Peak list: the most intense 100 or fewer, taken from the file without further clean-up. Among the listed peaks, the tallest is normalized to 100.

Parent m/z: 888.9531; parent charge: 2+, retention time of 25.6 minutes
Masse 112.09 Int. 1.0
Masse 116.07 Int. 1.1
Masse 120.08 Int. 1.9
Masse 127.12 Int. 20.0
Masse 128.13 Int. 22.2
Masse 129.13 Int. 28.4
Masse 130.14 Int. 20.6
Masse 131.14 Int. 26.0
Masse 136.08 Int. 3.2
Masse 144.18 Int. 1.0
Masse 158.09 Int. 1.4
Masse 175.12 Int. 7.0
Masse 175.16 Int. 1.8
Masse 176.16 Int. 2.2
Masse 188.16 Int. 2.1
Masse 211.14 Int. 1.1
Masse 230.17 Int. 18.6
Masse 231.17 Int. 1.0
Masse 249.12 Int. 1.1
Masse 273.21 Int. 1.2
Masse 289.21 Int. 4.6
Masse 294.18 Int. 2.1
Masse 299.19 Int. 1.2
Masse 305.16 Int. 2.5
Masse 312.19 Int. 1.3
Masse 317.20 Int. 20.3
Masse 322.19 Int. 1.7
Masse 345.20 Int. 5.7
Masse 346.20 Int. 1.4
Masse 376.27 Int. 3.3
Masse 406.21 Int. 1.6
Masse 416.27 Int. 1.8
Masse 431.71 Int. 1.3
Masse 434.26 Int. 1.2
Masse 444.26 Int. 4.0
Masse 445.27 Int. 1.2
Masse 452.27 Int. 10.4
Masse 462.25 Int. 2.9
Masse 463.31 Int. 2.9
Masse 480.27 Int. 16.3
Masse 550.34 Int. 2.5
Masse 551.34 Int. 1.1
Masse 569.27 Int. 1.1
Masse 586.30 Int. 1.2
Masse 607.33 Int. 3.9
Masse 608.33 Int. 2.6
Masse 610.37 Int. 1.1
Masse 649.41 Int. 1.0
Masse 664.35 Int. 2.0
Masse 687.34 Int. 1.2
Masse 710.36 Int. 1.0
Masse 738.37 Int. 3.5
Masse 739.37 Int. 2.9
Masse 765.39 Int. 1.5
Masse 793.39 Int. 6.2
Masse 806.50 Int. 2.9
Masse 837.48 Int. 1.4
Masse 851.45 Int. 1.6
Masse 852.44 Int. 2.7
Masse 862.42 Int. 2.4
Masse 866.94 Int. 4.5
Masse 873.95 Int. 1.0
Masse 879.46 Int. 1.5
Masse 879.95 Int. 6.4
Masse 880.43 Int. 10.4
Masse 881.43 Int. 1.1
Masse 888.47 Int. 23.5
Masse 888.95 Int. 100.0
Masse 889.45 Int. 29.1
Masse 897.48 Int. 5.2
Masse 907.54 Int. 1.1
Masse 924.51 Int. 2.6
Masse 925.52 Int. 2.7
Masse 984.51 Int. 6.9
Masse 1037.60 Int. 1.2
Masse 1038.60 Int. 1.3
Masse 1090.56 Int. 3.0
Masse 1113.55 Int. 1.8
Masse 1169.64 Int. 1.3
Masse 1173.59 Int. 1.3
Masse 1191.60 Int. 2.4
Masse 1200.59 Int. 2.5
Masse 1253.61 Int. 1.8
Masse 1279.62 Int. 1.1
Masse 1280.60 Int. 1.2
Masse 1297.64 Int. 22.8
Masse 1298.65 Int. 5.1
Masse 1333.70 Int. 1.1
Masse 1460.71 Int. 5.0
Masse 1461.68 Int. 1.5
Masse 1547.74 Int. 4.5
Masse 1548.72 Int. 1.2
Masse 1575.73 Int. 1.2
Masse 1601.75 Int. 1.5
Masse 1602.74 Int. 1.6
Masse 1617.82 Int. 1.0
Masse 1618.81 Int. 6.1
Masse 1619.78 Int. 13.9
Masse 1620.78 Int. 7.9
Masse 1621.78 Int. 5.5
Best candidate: (tmt)-SYPSESPLTYTFR
How sure: 99%
Formula: C79[13C]4H122N17[15N]O25
Calculated mass: 1775.8933 Da
Share of listed intensity explained: 75%
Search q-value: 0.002
Cleavage: one end was not made by the enzyme
Annotation: 112.09 R-17 immonium | 120.08 F immonium | 127.12 reporter ion | 128.13 reporter ion | 129.13 reporter ion | 130.14 reporter ion | 131.14 reporter ion | 136.08 Y immonium | 158.09 y1-17 | 175.12 y1 | 211.14 internal-PL | 230.17 intact tag | 231.17 intact tag isotope | 249.12 internal-TF | 289.21 a1 | 294.18 internal-PLT-18 | 305.16 y2-17 | 312.19 internal-PLT | 317.20 b1 | 322.19 y2 | 406.21 y3-17 | 452.27 a2 | 462.25 b2-18 | 480.27 b2 | 569.27 y4-17 | 586.30 y4 | 664.35 b4 | 687.34 y5 | 765.39 a5 | 793.39 b5 | 862.42 b6-18 | 879.46 y7-18 | 879.95 precursor-18^2+ | 880.43 b6 | 881.43 b6 isotope | 888.95 precursor^2+ | 889.45 precursor^2+ isotope | 897.48 y7 | 984.51 y8 | 1090.56 b8 | 1113.55 y9 | 1173.59 b9-18 | 1191.60 b9 | 1200.59 y10 | 1279.62 y11-18 | 1280.60 y11-17 | 1297.64 y11 | 1298.65 y11 isotope | 1460.71 y12

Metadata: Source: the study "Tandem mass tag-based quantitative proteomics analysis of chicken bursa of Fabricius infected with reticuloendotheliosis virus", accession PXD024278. The biological source of the sample is Gallus gallus. Sample details: strain: specific-pathogen-free chicken; material: bursa of Fabricius; fraction: 8. Protein cleavage by trypsin. Which instrument and fragmentation? Q Exactive Plus and HCD.